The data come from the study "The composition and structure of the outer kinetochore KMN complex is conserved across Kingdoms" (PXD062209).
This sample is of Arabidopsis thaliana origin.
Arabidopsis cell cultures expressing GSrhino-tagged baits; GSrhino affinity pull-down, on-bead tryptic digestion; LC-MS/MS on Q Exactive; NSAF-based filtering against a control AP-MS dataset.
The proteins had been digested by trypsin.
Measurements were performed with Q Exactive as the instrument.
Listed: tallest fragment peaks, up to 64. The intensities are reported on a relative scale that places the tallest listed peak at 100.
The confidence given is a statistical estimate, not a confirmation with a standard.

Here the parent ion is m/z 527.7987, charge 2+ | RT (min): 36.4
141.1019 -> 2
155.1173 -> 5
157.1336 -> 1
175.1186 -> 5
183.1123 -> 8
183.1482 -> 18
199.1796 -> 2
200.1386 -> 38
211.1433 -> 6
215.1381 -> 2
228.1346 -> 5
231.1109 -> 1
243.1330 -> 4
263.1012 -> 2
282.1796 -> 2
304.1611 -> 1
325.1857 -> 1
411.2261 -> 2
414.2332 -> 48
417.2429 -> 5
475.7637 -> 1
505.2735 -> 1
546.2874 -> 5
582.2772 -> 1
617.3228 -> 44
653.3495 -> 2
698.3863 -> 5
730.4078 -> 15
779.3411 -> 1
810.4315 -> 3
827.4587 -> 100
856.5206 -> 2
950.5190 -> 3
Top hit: NLPIAELER (firm, 99%)
Chemical formula: C46H79N13O15
Calculated monoisotopic mass: 1053.5819 Da
Share of listed intensity explained: 89%
Bond coverage: 7 of 8
Fragment ions: 175.1186 is y1 | 183.1482 is internal LP-28 | 200.1386 is a2 | 211.1433 is internal LP | 215.1381 is internal EL-28 | 228.1346 is b2 | 243.1330 is internal EL | 282.1796 is internal PIA | 304.1611 is y2 | 325.1857 is b3 | 414.2332 is y7^2 | 417.2429 is y3 | 546.2874 is y4 | 617.3228 is y5 | 653.3495 is internal PIAELE | 730.4078 is y6 | 810.4315 is y7-17 | 827.4587 is y7